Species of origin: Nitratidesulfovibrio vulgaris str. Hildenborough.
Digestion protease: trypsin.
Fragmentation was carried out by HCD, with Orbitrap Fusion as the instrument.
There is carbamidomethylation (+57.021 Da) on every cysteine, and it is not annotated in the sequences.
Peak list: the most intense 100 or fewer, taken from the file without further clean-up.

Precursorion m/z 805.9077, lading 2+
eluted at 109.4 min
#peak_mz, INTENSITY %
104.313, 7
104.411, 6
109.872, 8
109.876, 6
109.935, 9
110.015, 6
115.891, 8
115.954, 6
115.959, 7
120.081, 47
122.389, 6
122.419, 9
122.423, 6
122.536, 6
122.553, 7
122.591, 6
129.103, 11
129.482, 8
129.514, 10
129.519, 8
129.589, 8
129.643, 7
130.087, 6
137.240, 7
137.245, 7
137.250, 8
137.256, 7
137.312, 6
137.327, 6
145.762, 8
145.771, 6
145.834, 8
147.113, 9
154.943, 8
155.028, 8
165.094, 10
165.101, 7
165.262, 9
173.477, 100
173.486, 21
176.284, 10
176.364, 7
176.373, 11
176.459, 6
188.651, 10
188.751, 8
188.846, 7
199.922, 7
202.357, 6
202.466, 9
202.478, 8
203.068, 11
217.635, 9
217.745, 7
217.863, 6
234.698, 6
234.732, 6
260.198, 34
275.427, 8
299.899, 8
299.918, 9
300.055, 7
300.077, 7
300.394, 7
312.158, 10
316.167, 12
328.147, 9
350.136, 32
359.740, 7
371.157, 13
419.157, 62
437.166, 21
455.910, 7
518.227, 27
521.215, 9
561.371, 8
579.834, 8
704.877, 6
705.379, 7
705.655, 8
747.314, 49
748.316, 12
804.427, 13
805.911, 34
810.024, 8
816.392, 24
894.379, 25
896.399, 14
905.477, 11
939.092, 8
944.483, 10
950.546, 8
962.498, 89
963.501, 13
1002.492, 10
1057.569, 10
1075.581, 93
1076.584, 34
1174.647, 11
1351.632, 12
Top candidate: SDFSVIGTWKDDIK - almost certain
Modifications: none | Chemical formula: C73H111N17O24 | Theoretical neutral mass: 1609.7988 Da | Cleavages seen: 8 of 13 | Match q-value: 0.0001 | Source protein: Sulfite reductase, dissimilatory-type subunit alpha (dsvA, P45574) | Species: Nitratidesulfovibrio vulgaris | Stretches of unproven order: S1-D2, T8-D12
Ion assignments: immonium F (120.081) | y1-18 (129.103) | y1-17 (130.087) | y1 (147.113) | b2 (203.068) | y2 (260.198) | b3 (350.136) | b4-18 (419.157) | b4 (437.166) | b5-18 (518.227) | y12^2 (704.877) | y12^2 M+1 (705.379) | p^2 (805.911) | y7 (905.477) | y8-18 (944.483) | y8 (962.498) | y8 M+1 (963.501) | y9-18 (1057.569) | y9 (1075.581) | y9 M+1 (1076.584) | y10 (1174.647) | b12 (1351.632)